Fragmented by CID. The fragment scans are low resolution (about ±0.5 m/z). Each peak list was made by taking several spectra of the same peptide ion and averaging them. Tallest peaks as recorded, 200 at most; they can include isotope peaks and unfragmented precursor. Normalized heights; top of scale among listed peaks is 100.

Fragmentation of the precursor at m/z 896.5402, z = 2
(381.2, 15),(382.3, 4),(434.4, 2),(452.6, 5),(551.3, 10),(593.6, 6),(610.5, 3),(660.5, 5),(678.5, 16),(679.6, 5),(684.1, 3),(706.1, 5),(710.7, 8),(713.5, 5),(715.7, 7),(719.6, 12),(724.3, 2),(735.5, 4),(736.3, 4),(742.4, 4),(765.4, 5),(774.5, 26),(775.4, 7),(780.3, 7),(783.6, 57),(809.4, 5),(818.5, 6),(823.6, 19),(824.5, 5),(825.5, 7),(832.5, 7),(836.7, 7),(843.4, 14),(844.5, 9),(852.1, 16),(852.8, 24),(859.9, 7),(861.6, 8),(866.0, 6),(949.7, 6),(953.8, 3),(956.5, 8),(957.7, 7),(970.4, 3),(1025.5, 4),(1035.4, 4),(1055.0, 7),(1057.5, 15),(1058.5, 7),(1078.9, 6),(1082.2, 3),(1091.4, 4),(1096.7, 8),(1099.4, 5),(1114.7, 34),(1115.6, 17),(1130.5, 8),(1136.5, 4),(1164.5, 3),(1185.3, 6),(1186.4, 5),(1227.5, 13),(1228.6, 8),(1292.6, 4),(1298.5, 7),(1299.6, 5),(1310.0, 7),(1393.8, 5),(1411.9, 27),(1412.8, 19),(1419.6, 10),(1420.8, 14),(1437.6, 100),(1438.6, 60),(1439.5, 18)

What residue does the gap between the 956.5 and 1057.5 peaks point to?
The spacing comes out at 101.0. That corresponds to threonine (T), residue mass 101.0.

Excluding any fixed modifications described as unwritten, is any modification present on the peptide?
Nope.

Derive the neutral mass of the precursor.
1791.066 Da. Working: subtract the proton mass 1.00728 from the m/z, then multiply by 2.

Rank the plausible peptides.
{"LIKPLLGTLEYGLPHK": "confident"}

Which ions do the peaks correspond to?
1437.6: y(13)+ | 1438.6: y(13)+ iso1 | 783.6: y(14)++ | 1114.7: y(10)+ | 1411.9: b(13)+ | 774.5: y(14)-H2O++ | 823.6: b(15)++ | 1412.8: b(13)+ iso1 | 1115.6: y(10)+ iso1 | 678.5: b(6)+ | 1057.5: y(9)+ | 381.2: y(3)+ | 1420.8: y(13)-NH3+ | 843.4: y(7)+ | 1227.5: y(11)+ | 719.6: y(13)++ | 551.3: y(5)+ | 844.5: y(7)+ iso1 | 956.5: y(8)+ | 1228.6: y(11)+ iso1 | 1058.5: y(9)+ iso1 | 949.7: b(9)+ | 818.5: b(8)-H2O+ | 679.6: b(6)+ iso1 | 660.5: b(6)-H2O+ | 1393.8: b(13)-H2O+ | 382.3: y(3)+ iso1 | 735.5: b(7)+ | 434.4: b(4)-H2O+

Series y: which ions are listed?
y3, y5, y7, y8, y9, y10, y11, y13 and y14.

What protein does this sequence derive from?
Mannitol-1-phosphate 5-dehydrogenase (mtlD, P09424), residues 307 to 322.

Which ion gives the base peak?
At m/z 1437.6 the ion is y(13)+, which denotes the last 13 residues (PLLGTLEYGLPHK), charge 1+.